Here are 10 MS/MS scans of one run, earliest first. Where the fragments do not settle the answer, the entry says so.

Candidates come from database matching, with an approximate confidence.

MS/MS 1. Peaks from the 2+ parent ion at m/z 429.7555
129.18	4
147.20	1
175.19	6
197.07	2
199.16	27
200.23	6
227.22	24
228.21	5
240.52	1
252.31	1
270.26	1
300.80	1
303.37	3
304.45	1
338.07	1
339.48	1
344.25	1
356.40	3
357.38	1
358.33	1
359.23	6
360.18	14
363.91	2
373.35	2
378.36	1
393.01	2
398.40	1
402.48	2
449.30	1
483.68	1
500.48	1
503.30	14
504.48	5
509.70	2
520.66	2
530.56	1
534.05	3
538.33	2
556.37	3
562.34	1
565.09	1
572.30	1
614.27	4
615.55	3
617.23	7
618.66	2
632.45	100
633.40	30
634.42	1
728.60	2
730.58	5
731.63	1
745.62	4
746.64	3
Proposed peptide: IIESLQR (probable)
Modifications: none; Monoisotopic mass: 857.4971 Da; Error: -0.7 ppm; Matched intensity: 70%
Peaks accounted for: 175.19 -> y(1); 303.37 -> y(2); 503.30 -> y(4); 632.45 -> y(5); 745.62 -> y(6); 227.22 -> b(2); 356.40 -> b(3); 556.37 -> b(5); 614.27 -> y(5)-H2O; 728.60 -> y(6)-NH3; 538.33 -> b(5)-H2O; 199.16 -> a(2); 504.48 -> y(4)+i; 633.40 -> y(5)+i

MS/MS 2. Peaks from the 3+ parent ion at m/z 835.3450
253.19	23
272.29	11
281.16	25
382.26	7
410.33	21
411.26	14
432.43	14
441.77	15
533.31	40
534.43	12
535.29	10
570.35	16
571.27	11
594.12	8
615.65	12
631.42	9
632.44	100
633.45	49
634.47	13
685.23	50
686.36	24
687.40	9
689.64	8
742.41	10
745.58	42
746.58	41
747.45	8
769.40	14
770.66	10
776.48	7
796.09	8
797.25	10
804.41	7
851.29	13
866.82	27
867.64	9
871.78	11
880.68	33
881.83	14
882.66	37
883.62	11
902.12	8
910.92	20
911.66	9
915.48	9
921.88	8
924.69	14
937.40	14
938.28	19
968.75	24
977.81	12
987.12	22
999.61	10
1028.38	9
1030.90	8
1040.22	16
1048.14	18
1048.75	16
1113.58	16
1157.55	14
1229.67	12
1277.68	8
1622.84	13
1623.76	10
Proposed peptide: C(+39.99)HEC(+57.02)DTKNTFAC(+57.02)DHIVTC(+57.02)PR (favoured)
Peaks accounted for: 272.29 -> y(2); 432.43 -> y(3); 533.31 -> y(4); 632.44 -> y(5); 745.58 -> y(6); 882.66 -> y(7); 1157.55 -> y(9); 796.09 -> y(13)(2+); 910.92 -> y(15)(2+); 1048.14 -> y(17)(2+); 742.41 -> y(18)(3+); 281.16 -> b(2); 410.33 -> b(3); 570.35 -> b(4); 685.23 -> b(5); 1622.84 -> b(13); 880.68 -> b(14)(2+); 851.29 -> y(14)-H2O(2+); 977.81 -> b(16)-H2O(2+); 253.19 -> a(2); 382.26 -> a(3); 1028.38 -> b(8) or b(17)-H2O(2+); 534.43 -> y(4)+i; 633.45 -> y(5)+i; 686.36 -> b(5)+i; 883.62 -> y(7)+i; 1623.76 -> b(13)+i

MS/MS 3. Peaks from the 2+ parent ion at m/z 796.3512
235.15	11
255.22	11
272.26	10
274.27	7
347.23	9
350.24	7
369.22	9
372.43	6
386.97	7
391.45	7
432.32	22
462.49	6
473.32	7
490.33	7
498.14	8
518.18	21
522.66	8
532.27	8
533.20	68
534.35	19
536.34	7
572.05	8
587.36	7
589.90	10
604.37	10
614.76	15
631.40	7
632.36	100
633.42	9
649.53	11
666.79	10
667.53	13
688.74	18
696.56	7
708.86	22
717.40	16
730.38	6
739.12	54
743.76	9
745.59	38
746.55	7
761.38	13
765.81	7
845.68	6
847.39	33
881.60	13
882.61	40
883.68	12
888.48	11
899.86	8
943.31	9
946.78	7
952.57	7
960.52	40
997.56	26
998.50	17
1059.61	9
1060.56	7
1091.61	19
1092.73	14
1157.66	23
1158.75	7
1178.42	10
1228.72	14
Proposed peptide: N(+0.98)TFAC(+57.02)DHIVTC(+57.02)PR (probable)
Modifications: deamidation on N1, carbamidomethylation on C5 and carbamidomethylation on C11; Monoisotopic mass: 1590.6919 Da; Error: -2.5 ppm; Matched intensity: 58%
Peaks accounted for: 272.26 -> y(2); 432.32 -> y(3); 533.20 -> y(4); 632.36 -> y(5); 745.59 -> y(6); 882.61 -> y(7); 997.56 -> y(8); 1157.66 -> y(9); 1228.72 -> y(10); 739.12 -> y(12)(2+); 847.39 -> b(7); 960.52 -> b(8); 1059.61 -> b(9); 255.22 -> y(2)-NH3; 490.33 -> y(8)-H2O(2+); 347.23 -> b(3)-NH3; 534.35 -> y(4)+i; 633.42 -> y(5)+i; 746.55 -> y(6)+i; 883.68 -> y(7)+i; 998.50 -> y(8)+i; 1060.56 -> b(9)+i; 1158.75 -> y(9)+i

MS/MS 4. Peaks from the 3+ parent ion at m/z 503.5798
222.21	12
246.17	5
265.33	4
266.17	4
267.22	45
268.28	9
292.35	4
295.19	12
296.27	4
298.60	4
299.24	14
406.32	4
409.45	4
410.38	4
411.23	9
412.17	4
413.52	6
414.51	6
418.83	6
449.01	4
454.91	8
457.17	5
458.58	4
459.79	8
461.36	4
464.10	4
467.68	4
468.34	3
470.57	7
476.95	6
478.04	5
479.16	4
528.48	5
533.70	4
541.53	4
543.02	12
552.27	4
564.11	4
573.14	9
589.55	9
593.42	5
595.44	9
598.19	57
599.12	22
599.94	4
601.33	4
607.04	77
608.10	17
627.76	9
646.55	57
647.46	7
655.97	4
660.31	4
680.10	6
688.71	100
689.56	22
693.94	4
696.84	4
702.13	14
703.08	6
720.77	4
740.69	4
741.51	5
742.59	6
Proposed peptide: MYQEEGLKAFYK as its M+2 isotope (favoured) / MYQ(+0.98)EEGLKAFYK as its M+1 isotope (outside chance)
Peaks accounted for for the leading candidate: 457.17 -> y(3); 543.02 -> y(9)(2+); 607.04 -> y(10)(2+); 688.71 -> y(11)(2+); 295.19 -> b(2); 552.27 -> b(4); 267.22 -> a(2)

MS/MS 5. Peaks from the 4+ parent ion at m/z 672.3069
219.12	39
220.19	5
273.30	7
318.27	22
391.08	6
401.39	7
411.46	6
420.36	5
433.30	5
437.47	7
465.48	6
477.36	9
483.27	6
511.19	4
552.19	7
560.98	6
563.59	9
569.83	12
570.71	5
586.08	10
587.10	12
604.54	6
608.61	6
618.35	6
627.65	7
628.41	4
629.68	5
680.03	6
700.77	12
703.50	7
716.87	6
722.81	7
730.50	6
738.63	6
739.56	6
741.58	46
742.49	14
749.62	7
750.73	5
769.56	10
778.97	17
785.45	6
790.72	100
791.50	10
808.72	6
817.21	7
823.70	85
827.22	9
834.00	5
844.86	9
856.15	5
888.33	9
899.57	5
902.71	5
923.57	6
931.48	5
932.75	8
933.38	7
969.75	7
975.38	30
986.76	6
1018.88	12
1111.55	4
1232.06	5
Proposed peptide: FAVFGESSSSGTEM(+15.99)N(+0.98)NKNFSKLC(+57.02)K (favoured) / FAVFGESSSSGTEM(+15.99)NN(+0.98)KNFSKLC(+57.02)K (outside chance) / FAVFGESSSSGTEM(+15.99)NNKN(+0.98)FSKLC(+57.02)K (outside chance)
Organism: Sus scrofa
Peaks accounted for for the leading candidate: 420.36 -> y(3); 569.83 -> y(9)(2+); 700.77 -> y(11)(2+); 844.86 -> y(14)(2+); 563.59 -> y(14)(3+); 888.33 -> y(15)(2+); 931.48 -> y(16)(2+); 975.38 -> y(17)(2+); 1018.88 -> y(18)(2+); 1111.55 -> y(20)(2+); 741.58 -> y(20)(3+); 790.72 -> y(21)(3+); 823.70 -> y(22)(3+); 219.12 -> b(2); 318.27 -> b(3)

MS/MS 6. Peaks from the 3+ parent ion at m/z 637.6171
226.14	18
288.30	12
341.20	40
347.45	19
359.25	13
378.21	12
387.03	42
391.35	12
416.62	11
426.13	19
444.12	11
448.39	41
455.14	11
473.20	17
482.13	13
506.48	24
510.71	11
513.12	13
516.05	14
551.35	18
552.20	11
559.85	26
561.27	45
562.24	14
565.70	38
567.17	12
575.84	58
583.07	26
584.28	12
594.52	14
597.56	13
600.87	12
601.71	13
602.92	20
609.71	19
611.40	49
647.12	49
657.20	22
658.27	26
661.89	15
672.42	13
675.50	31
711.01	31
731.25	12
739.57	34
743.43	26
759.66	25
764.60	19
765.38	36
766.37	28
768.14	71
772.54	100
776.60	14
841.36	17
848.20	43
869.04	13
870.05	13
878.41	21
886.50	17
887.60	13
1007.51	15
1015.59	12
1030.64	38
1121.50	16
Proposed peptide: ESC(+57.02)GGQAAIENPNLC(+57.02)LR with a sodium ion in place of a proton (+21.982 Da); the site is not settled (probable)
Peaks accounted for: 288.30 -> y(2); 448.39 -> y(3); 561.27 -> y(4); 675.50 -> y(5); 772.54 -> y(6); 387.03 -> y(6)(2+); 886.50 -> y(7); 444.12 -> y(7)(2+); 575.84 -> y(9)(2+); 611.40 -> y(10)(2+); 647.12 -> y(11)(2+); 711.01 -> y(12)(2+); 739.57 -> y(13)(2+); 768.14 -> y(14)(2+); 848.20 -> y(15)(2+); 869.04 -> b(16)(2+); 359.25 -> b(3)-H2O; 473.20 -> b(5)-H2O; 672.42 -> b(7)-H2O; 743.43 -> b(8)-H2O; 1007.51 -> b(10)-H2O; 562.24 -> y(4)+i

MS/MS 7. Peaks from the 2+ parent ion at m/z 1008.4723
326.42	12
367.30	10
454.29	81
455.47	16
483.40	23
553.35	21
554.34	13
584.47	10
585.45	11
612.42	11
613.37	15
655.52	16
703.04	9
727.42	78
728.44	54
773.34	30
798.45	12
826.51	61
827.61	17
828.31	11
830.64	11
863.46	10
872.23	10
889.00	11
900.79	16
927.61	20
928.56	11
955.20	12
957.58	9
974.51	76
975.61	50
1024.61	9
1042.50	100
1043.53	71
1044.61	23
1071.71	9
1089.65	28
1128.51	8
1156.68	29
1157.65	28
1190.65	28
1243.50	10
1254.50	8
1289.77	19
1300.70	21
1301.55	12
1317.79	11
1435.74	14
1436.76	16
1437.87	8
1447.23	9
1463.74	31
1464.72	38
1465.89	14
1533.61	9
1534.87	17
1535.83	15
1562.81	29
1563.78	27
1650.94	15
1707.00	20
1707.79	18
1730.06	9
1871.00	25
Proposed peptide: (+27.99)-GIAGREDVTDNSGYVSGYK (favoured)
Peaks accounted for: 367.30 -> y(3); 454.29 -> y(4); 553.35 -> y(5); 773.34 -> y(7); 974.51 -> y(9); 1089.65 -> y(10); 1190.65 -> y(11); 1289.77 -> y(12); 703.04 -> y(13)(2+); 483.40 -> b(5); 612.42 -> b(6); 727.42 -> b(7); 826.51 -> b(8); 927.61 -> b(9); 1042.50 -> b(10); 1156.68 -> b(11); 1300.70 -> b(13); 1463.74 -> b(14); 1562.81 -> b(15); 1707.00 -> b(17); 1024.61 -> b(10)-H2O; 584.47 -> a(6); 798.45 -> a(8); 1435.74 -> a(14); 455.47 -> y(4)+i; 827.61 -> b(8)+i; 928.56 -> b(9)+i; 975.61 -> y(9)+i; 1043.53 -> b(10)+i; 1301.55 -> b(13)+i; 1563.78 -> b(15)+i

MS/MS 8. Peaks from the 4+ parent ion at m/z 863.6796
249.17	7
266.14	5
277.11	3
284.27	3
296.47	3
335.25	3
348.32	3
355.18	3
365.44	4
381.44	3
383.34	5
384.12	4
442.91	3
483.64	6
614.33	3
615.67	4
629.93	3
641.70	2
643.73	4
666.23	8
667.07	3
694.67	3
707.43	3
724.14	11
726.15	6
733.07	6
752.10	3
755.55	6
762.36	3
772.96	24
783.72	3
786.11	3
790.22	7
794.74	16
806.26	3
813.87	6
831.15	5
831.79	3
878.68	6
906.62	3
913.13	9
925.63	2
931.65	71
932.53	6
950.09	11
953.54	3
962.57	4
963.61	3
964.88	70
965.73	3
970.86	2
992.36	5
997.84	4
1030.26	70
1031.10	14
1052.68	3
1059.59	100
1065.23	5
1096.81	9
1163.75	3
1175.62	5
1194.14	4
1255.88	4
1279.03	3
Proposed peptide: YLSPVVGGSQAQHLDNPELDAEASSPDLQTRR as its M+1 isotope (uncertain)
Peaks accounted for: 950.09 -> y(17)(2+); 931.65 -> y(26)(3+); 964.88 -> y(27)(3+); 1030.26 -> y(29)(3+); 277.11 -> b(2); 249.17 -> a(2); 666.23 -> y(12)(2+) or y(18)-H2O(3+); 1059.59 -> y(9) or b(11); 1096.81 -> b(21)(2+) or y(31)(3+)

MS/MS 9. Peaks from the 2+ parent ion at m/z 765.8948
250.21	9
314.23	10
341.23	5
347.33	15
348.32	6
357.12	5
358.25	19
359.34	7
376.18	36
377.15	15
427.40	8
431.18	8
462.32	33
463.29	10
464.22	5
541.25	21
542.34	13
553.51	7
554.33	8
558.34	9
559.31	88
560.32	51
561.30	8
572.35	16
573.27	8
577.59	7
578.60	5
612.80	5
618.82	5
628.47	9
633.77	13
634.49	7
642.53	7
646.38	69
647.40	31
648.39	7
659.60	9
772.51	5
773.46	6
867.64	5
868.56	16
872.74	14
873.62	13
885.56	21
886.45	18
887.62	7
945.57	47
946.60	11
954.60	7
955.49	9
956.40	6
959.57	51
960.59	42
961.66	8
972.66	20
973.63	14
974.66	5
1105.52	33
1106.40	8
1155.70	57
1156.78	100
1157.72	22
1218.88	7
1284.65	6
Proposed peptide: C(+57.02)SQPVSILSPN(+0.98)SLK (probable)
Modifications: carbamidomethylation on C1 and deamidation on N11; Monoisotopic mass: 1529.7759 Da; Error: -0.6 ppm; Matched intensity: 50%
Peaks accounted for: 347.33 -> y(3); 462.32 -> y(4); 559.31 -> y(5); 646.38 -> y(6); 872.74 -> y(8); 959.57 -> y(9); 1155.70 -> y(11); 642.53 -> y(12)(2+); 376.18 -> b(3); 572.35 -> b(5); 772.51 -> b(7); 885.56 -> b(8); 972.66 -> b(9); 628.47 -> y(6)-H2O; 358.25 -> b(3)-H2O; 554.33 -> b(5)-H2O; 867.64 -> b(8)-H2O; 868.56 -> b(8)-NH3; 954.60 -> b(9)-H2O; 955.49 -> b(9)-NH3; 359.34 -> b(3)-H2O+i; 463.29 -> y(4)+i; 647.40 -> y(6)+i; 956.40 -> b(9)-NH3+i; 973.63 -> b(9)+i

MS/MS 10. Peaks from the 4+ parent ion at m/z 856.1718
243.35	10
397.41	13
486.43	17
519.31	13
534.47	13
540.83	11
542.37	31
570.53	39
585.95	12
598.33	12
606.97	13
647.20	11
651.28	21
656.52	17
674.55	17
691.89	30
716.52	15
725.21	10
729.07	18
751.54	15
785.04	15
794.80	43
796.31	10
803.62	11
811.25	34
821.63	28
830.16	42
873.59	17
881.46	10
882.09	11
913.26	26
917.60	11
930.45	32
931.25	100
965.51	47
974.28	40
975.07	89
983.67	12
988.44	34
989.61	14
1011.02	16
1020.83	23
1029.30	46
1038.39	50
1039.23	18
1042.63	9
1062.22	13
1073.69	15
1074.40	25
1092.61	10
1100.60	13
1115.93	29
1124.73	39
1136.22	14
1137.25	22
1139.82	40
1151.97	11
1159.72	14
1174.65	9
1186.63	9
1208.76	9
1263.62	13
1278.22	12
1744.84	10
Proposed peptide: LDNQGKFNAWTAQSNSASEWLQ(+0.98)IDLGSQRR (outside chance) / LDNQGKFNAWTAQSNSASEWLQIDLGSQRR as its M+1 isotope (outside chance) / LDNQGKFNAWTAQSNSASEWLQIDLGSQ(+0.98)RR (outside chance) / LDNQGKFNAWTAQSN(+0.98)SASEWLQIDLGSQRR (outside chance)
Peaks accounted for for the leading candidate: 716.52 -> y(6); 1073.69 -> y(9); 1186.63 -> y(10); 751.54 -> y(12)(2+); 794.80 -> y(13)(2+); 931.25 -> y(16)(2+); 974.28 -> y(17)(2+); 1038.39 -> y(18)(2+); 1074.40 -> y(19)(2+); 1124.73 -> y(20)(2+); 656.52 -> b(6); 803.62 -> b(7); 988.44 -> b(9); 1174.65 -> b(10); 882.09 -> b(16)(2+); 1208.76 -> y(21)-H2O(2+); 1744.84 -> b(16)-H2O; 917.60 -> b(17)(2+) or b(8); 965.51 -> y(25)(3+) or y(17)-H2O(2+); 989.61 -> b(9)+i

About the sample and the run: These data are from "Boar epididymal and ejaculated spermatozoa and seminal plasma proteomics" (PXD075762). The sample was prepared from Sus scrofa domesticus. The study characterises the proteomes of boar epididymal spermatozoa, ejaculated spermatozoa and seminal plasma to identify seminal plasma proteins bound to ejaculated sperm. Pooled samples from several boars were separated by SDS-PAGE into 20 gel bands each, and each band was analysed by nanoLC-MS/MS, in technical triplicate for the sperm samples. Enzymatic digestion was performed using trypsin. Instrument = LTQ Orbitrap Velos; fragmentation = CID. Fragment masses are of low resolution, good to about 0.5 m/z.